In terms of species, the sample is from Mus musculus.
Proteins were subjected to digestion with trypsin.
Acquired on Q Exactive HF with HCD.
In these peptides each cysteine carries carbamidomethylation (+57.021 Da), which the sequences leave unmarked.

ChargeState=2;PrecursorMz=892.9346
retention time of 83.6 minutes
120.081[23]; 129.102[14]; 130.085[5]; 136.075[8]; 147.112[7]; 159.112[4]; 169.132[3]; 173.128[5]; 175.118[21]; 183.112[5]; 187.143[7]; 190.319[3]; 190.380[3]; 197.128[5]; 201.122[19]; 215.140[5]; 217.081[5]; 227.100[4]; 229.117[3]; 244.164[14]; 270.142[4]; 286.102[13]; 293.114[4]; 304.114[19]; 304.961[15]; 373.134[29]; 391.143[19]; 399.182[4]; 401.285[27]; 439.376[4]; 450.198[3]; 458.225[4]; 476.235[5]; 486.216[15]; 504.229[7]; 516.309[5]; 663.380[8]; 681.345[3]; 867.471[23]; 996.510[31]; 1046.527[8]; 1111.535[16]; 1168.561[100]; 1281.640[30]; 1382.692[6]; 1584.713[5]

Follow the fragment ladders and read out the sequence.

The precursor sits at m/z 892.9346 with charge 2+, so the neutral mass is 1783.855 Da.

The y series goes from the C-terminus, and its starting value is water plus a proton (19.018):
y1 175.118: +156.100 = R
y3 401.285: +226.167 = maybe L/I + L/I
y4 516.309: +115.024 = D
y5 663.380: +147.071 = F
y7 867.471: +204.091 = a gap that could be F + G
y8 996.510: +129.039 = E
y9 1111.535: +115.025 = D
y10 1168.561: +57.026 = G
y11 1281.640: +113.079 = L/I
y12 1382.692: +101.052 = T
Remainder from the last y ion to MH+: 402.17 = an unassigned stretch

b fragments, read from the N-terminus, starting with one proton (1.007):
b2 201.122: +200.115 = a gap that could be L/I + S, or T + V
b 504.229: +303.107 = an unassigned stretch

Across the two ladders, b 201.122 to the complement of y 1382.692: 202.06 = a gap that could be D + S

These steps get as far as <gap 200.115><gap 202.06>TLGDE<gap 204.091>FD<gap 226.167>R, leaving the gaps open. Mass does not tell L from I, so L stands for either.

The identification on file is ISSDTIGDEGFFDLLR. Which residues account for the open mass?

The gap of 200.115 is IS, calculated 200.116.
The gap of 202.06 is SD, calculated 202.059.
The gap of 204.091 is GF, calculated 204.090.
The gap of 226.167 is LL, calculated 226.168.
Its calculated mass is 1783.863 Da, and the precursor gives 1783.855.

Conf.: confident
Peak labels:
120.08 imm(F)
173.13 a2
175.12 y1
183.11 b2-H2O
187.14 TI-CO internal
197.13 TI-H2O internal
201.12 b2
215.14 TI internal
217.08 DT internal
229.12 DL internal
270.14 b3-H2O
286.10 SDT-H2O internal
304.11 SDT internal
391.14 SSDT internal
401.29 y3
476.24 a5
486.22 b5-H2O
504.23 b5
516.31 y4
663.38 y5
867.47 y7
996.51 y8
1111.54 y9
1168.56 y10
1281.64 y11
1382.69 y12